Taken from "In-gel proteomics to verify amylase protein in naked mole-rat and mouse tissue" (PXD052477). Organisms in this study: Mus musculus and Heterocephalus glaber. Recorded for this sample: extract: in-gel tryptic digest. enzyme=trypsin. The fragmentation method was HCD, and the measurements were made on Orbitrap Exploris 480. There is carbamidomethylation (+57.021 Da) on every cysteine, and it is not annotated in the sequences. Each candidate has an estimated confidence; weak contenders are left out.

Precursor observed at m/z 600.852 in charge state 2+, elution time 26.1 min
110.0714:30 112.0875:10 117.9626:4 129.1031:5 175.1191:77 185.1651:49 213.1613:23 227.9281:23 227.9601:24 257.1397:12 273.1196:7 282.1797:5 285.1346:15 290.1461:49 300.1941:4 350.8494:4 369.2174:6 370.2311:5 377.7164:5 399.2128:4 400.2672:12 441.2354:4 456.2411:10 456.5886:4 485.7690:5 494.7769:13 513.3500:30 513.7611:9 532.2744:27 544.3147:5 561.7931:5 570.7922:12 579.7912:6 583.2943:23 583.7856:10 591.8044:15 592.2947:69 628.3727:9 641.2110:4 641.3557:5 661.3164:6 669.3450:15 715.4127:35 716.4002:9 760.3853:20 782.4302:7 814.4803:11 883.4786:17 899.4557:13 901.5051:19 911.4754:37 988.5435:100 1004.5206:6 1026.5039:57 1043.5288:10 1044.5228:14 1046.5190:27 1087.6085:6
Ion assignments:
| m/z | ion |
|---|---|
| 175.1191 | y1 |
| 400.2672 | y3 |
| 513.3500 | y4 |
| 628.3727 | y5 |
| 715.4127 | y6 |
| 814.4803 | y7 |
| 901.5051 | y8 |
| 988.5435 | y9 |
| 494.7769 | y9^2 |
| 1087.6085 | y10 |
| 544.3147 | y10^2 |
| 213.1613 | b2 |
| 300.1941 | b3 |
| 485.7690 | y9-H2O^2 |
| 282.1797 | b3-H2O |
| 369.2174 | b4-H2O |
| 185.1651 | a2 |
| 112.0875 | immonium R-NH3 |
Candidate peptides:
- LVSSVSDLPKR (0.99)
Modified residues: none; Calculated mass: 1199.6874 Da; Matched intensity: 40%; Bond coverage: 9 of 10; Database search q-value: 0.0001; Neutral mass: 1199.689 Da